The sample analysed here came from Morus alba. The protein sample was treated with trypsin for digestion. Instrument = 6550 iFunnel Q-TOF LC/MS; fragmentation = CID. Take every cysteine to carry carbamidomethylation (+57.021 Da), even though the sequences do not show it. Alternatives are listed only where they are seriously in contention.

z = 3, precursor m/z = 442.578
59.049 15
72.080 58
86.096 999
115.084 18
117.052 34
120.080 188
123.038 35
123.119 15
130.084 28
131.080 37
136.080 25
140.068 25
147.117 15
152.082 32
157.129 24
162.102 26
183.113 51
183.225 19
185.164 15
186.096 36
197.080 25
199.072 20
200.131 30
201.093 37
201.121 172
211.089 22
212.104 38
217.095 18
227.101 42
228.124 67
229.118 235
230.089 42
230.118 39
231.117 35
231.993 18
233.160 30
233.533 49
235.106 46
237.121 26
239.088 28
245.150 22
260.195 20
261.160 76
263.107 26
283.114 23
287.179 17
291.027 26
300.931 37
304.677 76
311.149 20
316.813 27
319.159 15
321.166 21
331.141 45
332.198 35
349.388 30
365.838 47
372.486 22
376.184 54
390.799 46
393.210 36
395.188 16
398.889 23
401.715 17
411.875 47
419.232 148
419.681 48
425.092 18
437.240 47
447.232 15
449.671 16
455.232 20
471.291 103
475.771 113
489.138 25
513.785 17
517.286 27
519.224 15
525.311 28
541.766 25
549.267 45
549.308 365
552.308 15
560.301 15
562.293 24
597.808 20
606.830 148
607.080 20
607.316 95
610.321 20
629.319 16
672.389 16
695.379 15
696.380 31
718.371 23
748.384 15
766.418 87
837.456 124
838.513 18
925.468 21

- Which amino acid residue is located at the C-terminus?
  Lysine, written K.

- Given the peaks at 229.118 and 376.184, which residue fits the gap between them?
  The separation is 147.066, consistent with phenylalanine (F) at residue mass 147.068.

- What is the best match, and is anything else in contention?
  LDFLAASHPNLK
Chance of being right: 99%
Competing matches: nothing close

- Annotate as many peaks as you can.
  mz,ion
86.096,L/I immonium
120.080,F immonium
130.084,y1-NH3
201.121,a2
212.104,int. PN
229.118,b2
260.195,y2
261.160,int. FL
304.677,y5^2
376.184,b3
419.232,y8^2
471.291,y4
475.771,y9^2
549.308,y10^2
560.301,b5
597.808,y11-H2O^2
695.379,y6
718.371,b7
766.418,y7
837.456,y8

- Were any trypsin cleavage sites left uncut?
  Zero missed sites.

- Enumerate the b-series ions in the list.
  b2, b3, b5 and b7.

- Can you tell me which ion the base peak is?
  What appears at m/z 86.096 is L/I immonium, namely the immonium ion of leucine or isoleucine.